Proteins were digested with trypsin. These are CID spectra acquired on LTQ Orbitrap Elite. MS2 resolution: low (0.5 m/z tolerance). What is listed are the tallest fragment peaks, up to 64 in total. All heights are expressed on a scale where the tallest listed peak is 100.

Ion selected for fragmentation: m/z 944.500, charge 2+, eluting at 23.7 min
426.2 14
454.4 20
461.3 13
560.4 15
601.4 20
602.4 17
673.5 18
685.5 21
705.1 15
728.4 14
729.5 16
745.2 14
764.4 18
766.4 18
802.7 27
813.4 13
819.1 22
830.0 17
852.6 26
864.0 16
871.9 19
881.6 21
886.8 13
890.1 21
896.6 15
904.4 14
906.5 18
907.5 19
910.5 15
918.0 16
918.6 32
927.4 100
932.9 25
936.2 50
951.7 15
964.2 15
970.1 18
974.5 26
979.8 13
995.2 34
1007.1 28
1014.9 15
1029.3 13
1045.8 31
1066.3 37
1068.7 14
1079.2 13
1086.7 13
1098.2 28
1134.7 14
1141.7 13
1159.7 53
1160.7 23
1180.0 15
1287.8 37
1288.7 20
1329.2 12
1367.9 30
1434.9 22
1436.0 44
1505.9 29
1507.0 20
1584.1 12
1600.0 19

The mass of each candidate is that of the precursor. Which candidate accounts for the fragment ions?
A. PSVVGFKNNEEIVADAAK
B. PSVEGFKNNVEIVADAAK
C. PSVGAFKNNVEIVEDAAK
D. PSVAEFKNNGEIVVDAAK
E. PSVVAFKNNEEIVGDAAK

Option E: PSVVAFKNNEEIVGDAAK.

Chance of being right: 0.99
Matched peaks: 454.4 (b5); 461.3 (y5); 560.4 (y6); 601.4 (b6); 673.5 (y7); 729.5 (b7); 802.7 (y8); 852.6 (y16(2+)); 1045.8 (y10); 1068.7 (b10-18); 1086.7 (b10); 1159.7 (y11); 1160.7 (y11 iso1); 1287.8 (y12); 1288.7 (y12 iso1); 1434.9 (y13); 1505.9 (y14); 1507.0 (y14 iso1); 1600.0 (b15)